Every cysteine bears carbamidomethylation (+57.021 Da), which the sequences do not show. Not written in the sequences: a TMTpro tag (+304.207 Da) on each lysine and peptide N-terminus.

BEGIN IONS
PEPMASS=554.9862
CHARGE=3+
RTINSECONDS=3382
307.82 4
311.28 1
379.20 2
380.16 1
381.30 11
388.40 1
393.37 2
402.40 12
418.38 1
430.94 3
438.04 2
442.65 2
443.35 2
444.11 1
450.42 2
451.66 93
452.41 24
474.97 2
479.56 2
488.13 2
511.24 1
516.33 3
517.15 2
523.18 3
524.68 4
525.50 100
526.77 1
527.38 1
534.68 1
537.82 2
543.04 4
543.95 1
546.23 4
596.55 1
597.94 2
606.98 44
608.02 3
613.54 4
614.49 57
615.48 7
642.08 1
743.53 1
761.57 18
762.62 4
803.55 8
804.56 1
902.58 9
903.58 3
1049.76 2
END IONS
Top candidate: SEGPQVFYK [very high, 99%]
Mods: only the fixed ones
Molecular formula: C65[13C]14H121N13[15N]4O21
Calculated monoisotopic mass: 1661.9274 Da
Precursor mass error: +5.6 ppm
Share of listed intensity explained: 81%
Bond coverage: 4 of 8
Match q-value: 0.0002
Taxon: Homo sapiens
Fragment matches:
y2 2+	307.82
y3 2+	381.30
b5 2+	402.40
y4 2+	430.94
b6 2+ or y1	451.66
b7 2+	525.50
b8-H2O 2+	597.94
b8 2+	606.98
y2	614.49
y2 iso1	615.48
y3	761.57
y3 iso1	762.62
b5	803.55
b5 iso1	804.56
b6	902.58
b6 iso1	903.58
b7	1049.76

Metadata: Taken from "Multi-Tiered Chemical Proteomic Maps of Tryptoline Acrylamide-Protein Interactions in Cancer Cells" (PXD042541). Sample organism: Homo sapiens. Conditions of this sample: strain: Ramos; material: cells. Digestion enzyme: trypsin. Fragment ions were generated by CID. Expect fragment mass errors of up to 0.5 m/z.